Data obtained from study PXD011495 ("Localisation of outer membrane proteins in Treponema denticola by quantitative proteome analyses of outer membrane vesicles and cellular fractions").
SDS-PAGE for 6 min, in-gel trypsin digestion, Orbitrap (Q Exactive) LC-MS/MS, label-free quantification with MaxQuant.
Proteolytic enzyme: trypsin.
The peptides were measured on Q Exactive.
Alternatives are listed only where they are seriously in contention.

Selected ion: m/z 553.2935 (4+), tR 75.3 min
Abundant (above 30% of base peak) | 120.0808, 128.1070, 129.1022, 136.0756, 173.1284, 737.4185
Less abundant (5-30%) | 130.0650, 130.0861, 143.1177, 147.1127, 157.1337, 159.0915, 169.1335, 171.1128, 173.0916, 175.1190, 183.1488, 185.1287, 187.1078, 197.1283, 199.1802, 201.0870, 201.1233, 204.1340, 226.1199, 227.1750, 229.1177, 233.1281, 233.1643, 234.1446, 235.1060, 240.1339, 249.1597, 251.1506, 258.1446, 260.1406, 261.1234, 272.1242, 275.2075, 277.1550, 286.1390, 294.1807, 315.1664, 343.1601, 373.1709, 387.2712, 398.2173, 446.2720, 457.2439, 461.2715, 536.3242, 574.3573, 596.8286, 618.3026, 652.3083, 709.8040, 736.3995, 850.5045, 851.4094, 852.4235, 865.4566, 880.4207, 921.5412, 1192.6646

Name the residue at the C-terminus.
K, that is, lysine.

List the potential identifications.
MKWTAEASLGDVAIYLGEKK [near certain, 99%]

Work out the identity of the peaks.
y1-H2O	129.1022
y1-NH3	130.0861
imm. Y	136.0756
y1	147.1127
imm. W	159.0915
int SLG-H2O	240.1339
int SLG	258.1446
b2	260.1406
int AEA	272.1242
y2	275.2075
int LGD	286.1390
int GEK	315.1664
int GDVA	343.1601
int TAEA	373.1709
y11^3	398.2173
y4	461.2715
y5	574.3573
y11^2	596.8286
b5	618.3026
y6	737.4185
y7	850.5045
y8	921.5412
y11	1192.6646

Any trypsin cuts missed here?
The enzyme failed to cut after K2 and K19, giving a count of 2.

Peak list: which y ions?
y1, y2, y4, y5, y6, y7, y8 and y11.